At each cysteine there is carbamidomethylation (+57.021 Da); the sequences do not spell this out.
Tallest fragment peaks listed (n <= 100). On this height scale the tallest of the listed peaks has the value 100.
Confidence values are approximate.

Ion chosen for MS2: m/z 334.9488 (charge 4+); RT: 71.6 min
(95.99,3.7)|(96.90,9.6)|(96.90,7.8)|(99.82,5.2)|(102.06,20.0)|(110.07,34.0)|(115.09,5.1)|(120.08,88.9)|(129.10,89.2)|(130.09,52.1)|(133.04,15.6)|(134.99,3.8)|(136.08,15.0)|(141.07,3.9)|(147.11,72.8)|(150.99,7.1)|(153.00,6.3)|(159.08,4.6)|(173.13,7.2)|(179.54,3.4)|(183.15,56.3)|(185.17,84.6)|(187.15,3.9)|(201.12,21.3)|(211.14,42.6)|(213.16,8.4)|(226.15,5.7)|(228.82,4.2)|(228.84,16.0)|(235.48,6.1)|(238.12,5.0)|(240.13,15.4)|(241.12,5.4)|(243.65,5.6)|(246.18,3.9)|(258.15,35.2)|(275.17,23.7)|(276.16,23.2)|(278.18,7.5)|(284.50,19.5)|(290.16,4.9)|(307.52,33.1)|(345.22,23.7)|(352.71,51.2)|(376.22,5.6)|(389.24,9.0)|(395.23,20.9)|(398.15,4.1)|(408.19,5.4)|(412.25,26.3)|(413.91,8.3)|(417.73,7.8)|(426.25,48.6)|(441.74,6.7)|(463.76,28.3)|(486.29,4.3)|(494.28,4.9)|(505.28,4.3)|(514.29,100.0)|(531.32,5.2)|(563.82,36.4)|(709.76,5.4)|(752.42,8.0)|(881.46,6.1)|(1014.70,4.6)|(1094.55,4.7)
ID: PLVTHRFPLEK
Probability correct: 0.99
Other candidates: -
Modified residues: none | Molecular formula: C63H101N17O15 | Explained intensity: 76% | Bond coverage: 10 of 10 | Species: Mus musculus | Observed mass: 1335.766 Da | Stretches of unproven order: none
Labelled peaks:
147.11 → y1
276.16 → y2
389.24 → y3
486.29 → y4
243.65 → y4 2+
395.23 → y6 2+
463.76 → y7 2+
514.29 → y8 2+
563.82 → y9 2+
376.22 → y9 3+
413.91 → y10 3+
211.14 → b2
352.71 → b6 2+
235.48 → b6 3+
426.25 → b7 2+
284.50 → b7 3+
129.10 → y1-H2O
130.09 → y1-NH3
258.15 → y2-H2O
505.28 → y8-H2O 2+
417.73 → b7-NH3 2+
183.15 → a2
173.13 → int VT-CO
185.17 → int LV-CO
201.12 → int VT
213.16 → int LV
494.28 → int VTHR
102.06 → imm(E)
110.07 → imm(H)
120.08 → imm(F)

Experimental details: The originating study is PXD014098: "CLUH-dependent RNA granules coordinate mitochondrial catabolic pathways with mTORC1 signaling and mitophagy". Taxonomy: Mus musculus. Experimental condition: material: primary hepatocytes; genotype: liver-specific Cluh knockout. Digestion: trypsin. Recorded with HCD fragmentation (instrument: Q Exactive).